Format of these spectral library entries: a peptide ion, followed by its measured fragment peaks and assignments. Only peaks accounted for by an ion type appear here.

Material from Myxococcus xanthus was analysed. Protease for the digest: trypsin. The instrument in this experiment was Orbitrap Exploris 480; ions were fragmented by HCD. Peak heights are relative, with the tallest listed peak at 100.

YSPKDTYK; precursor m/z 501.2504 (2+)
251.10 -- 29 (b2)
341.19 -- 5 (internal-PKD)
367.20 -- 6 (y6-H2O^2+)
376.20 -- 100 (y6^2+)
410.72 -- 4 (y7-H2O^2+)
411.23 -- 14 (y3)
419.72 -- 39 (y7^2+)
492.24 -- 39 (prec-H2O^2+)
508.25 -- 4 (y4-H2O)
526.25 -- 16 (y4)
605.30 -- 9 (internal-PKDTY)
637.32 -- 5 (y5-NH3)
654.34 -- 18 (y5)
674.32 -- 3 (b6-H2O)
692.33 -- 7 (b6)
733.39 -- 5 (y6-H2O)
751.40 -- 90 (y6)
838.43 -- 18 (y7)
855.39 -- 5 (b7)
Confidence in the match: 0.99

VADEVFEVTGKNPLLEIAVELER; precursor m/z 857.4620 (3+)
277.12 -- 7 (internal-FE)
286.14 -- 16 (b3)
287.17 -- 8 (internal-TGK)
304.16 -- 7 (y2)
316.11 -- 9 (internal-ADE)
344.15 -- 16 (internal-DEV)
376.19 -- 9 (internal-EVF)
387.19 -- 9 (a4)
401.21 -- 6 (internal-TGKN)
415.18 -- 46 (b4)
417.25 -- 14 (y3)
453.27 -- 7 (internal-PLLE)
486.26 -- 12 (a5)
514.25 -- 26 (b5)
546.29 -- 21 (y4)
641.37 -- 7 (y11^2+)
643.31 -- 5 (b6-H2O)
645.35 -- 56 (y5)
661.32 -- 10 (b6)
693.85 -- 13 (b13^2+)
716.39 -- 100 (y6)
750.39 -- 7 (b14^2+)
790.36 -- 20 (b7)
790.96 -- 10 (y14^2+)
829.48 -- 52 (y7)
841.48 -- 15 (y15^2+)
871.44 -- 8 (b16^2+)
889.42 -- 12 (b8)
891.01 -- 12 (y16^2+)
940.52 -- 5 (y8-H2O)
955.53 -- 15 (y17^2+)
958.52 -- 80 (y8)
1020.56 -- 8 (y18-NH3^2+)
1029.07 -- 39 (y18^2+)
1071.60 -- 75 (y9)
1078.61 -- 9 (y19^2+)
1175.60 -- 7 (b11)
1184.69 -- 6 (y10)
1200.65 -- 14 (y21^2+)
1236.16 -- 6 (y22^2+)
1281.74 -- 36 (y11)
1289.63 -- 29 (b12)
1395.79 -- 18 (y12)
1499.78 -- 5 (b14)
Confidence in the match: 0.99